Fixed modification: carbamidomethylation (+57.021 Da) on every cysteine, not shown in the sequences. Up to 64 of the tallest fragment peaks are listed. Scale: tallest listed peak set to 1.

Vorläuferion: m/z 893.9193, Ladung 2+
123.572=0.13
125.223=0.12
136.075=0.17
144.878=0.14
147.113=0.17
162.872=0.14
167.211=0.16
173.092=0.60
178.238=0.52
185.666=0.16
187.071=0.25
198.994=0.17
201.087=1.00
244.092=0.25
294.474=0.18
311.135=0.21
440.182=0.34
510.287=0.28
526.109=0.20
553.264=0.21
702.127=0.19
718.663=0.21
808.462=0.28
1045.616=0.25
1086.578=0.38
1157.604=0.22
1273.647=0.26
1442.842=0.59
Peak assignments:
m/z 147.11: y1 +K
m/z 510.29: y4 +YSI
m/z 808.46: y7 +NLA
m/z 1086.58: y9 +FM
m/z 1157.60: y10 +A
m/z 201.09: b2 +AE
m/z 173.09: a2
m/z 136.08: Imm-Y
ID: AEADQDAFMNLAYSIK
How sure: high, 90%
Elemental formula: C78H119N19O27S | Calculated mass: 1785.8244 Da | Intensity explained: 40% | Cleavages seen: 6 of 15 | Order not shown by the fragments: A1-E2, A3-D6, F8-M9, N10-A12, Y13-I15

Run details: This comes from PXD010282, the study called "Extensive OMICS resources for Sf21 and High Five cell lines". The study covers Spodoptera frugiperda and Trichoplusia ni. The sample was digested using trypsin. Note that fragments of known charge are reported as if singly charged.